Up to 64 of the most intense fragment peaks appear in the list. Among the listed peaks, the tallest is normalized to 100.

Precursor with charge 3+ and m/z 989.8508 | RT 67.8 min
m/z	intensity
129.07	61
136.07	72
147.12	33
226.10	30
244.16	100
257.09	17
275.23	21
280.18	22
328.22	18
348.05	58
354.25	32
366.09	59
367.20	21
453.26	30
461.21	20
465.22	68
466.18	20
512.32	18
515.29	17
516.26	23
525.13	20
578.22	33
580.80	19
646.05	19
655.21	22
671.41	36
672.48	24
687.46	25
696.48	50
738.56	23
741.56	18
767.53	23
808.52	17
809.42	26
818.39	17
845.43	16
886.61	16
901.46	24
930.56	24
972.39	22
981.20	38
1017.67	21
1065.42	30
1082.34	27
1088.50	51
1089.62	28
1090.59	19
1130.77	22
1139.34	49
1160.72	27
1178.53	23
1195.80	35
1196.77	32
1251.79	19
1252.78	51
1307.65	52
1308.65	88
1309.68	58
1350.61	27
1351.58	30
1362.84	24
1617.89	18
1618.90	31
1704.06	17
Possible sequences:
1. DSYVLLNDGNKMPVIGYGTYAPQKVPK - 99%
Modified residues: none; Precursor mass error: +3.2 ppm; Intensity explained: 54%; Protein match: Rho crystallin (akr1c2.L, Q7ZXN5); Position in protein: 6-32; Protein's organism: Xenopus laevis; Observed mass: 2966.531 Da; Residues whose order the peaks leave open: D1-Y3, D8-M12, P13-I15, P22-V25
Peaks accounted for:
- 129.07: y1-18
- 136.07: imm(Y)
- 147.12: y1
- 226.10: y2-18
- 244.16: y2
- 366.09: b3
- 367.20: b3 M+1
- 453.26: y4-18
- 465.22: b4
- 466.18: b4 M+1
- 516.26: y9^2
- 578.22: b5
- 696.48: y6
- 767.53: y7
- 809.42: y15^2
- 930.56: y8
- 1082.34: y20^2
- 1088.50: y10
- 1089.62: y10 M+1
- 1139.34: y21^2
- 1195.80: y22^2
- 1251.79: y11
- 1308.65: y12
- 1309.68: y12 M+1
- 1350.61: b12
- 1362.84: b25^2
- 1617.89: y15

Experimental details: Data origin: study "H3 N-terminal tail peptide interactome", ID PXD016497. Organism: Xenopus laevis. Experimental condition: material: egg extract; extract: biotinylated H3.3 N-terminal tail peptide pull-down, streptavidin beads. Protein cleavage by trypsin. For these measurements the instrument was Orbitrap Fusion and fragmentation was done by HCD. Expect fragment mass errors of up to 0.5 m/z.